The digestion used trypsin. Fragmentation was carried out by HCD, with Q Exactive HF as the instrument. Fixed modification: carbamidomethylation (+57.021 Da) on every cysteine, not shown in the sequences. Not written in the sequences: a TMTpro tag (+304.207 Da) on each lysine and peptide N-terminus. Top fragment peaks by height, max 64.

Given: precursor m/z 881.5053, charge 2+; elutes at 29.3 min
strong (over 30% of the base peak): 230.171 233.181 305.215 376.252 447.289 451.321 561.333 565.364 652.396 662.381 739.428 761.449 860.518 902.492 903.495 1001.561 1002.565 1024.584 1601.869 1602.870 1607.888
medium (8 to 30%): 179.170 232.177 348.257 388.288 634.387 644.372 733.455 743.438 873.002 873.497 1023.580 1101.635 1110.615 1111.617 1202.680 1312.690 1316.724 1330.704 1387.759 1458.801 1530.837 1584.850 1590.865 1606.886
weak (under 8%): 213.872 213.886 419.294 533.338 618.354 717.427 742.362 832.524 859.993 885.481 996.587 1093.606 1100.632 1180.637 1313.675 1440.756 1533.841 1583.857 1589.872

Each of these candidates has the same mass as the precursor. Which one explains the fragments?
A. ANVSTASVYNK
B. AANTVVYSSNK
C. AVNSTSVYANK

Option B. Count the b and y ions that match: 3 for A, 15 for B and 3 for C.

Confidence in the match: 99%
Fragment annotation: 305.215 -> whole tag | 348.257 -> a1 | 376.252 -> b1 | 419.294 -> a2 | 447.289 -> b2 | 451.321 -> y1 | 533.338 -> a3 | 561.333 -> b3 | 565.364 -> y2 | 634.387 -> y3-H2O | 644.372 -> b4-H2O | 652.396 -> y3 | 662.381 -> b4 | 733.455 -> a5 | 739.428 -> y4 | 743.438 -> b5-H2O | 761.449 -> b5 | 832.524 -> a6 | 860.518 -> b6 | 902.492 -> y5 | 1001.561 -> y6 | 1023.580 -> b7 | 1100.632 -> y7 | 1110.615 -> b8